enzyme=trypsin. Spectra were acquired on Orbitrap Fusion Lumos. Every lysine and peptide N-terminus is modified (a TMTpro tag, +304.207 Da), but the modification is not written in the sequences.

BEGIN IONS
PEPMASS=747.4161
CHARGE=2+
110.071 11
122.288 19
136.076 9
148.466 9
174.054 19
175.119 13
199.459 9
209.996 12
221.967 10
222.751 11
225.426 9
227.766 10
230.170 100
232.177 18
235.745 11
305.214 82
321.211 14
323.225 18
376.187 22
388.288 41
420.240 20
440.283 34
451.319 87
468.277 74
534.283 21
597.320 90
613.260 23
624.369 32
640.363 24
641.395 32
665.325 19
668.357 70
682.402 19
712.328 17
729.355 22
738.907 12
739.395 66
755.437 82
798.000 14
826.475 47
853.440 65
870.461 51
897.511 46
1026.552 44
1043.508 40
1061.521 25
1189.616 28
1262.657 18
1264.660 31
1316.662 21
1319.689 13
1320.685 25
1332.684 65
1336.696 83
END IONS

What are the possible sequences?
YEAANW[+3.9949]K [highly likely, 90%]

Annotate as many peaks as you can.
immonium Y 136.076, intact tag 305.214, a1 440.283, y1 451.319, b1 468.277, b2 597.320, y2-NH3 624.369, a3 640.363, y2 641.395, b3 668.357, prec-NH3++ 738.907, b4 739.395, y3 755.437, y4 826.475, b5 853.440, y5 897.511, y6 1026.552, b6 1043.508

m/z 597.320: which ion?
You are looking at b2 at m/z 597.320, which corresponds to the first 2 residues (YE), charge 1+.

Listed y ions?
y1, y2, y3, y4, y5 and y6.

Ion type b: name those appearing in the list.
b1, b2, b3, b4, b5 and b6.

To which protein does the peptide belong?
Proteasome subunit alpha type-6 (Psma6, Q9QUM9), residues 96 to 102.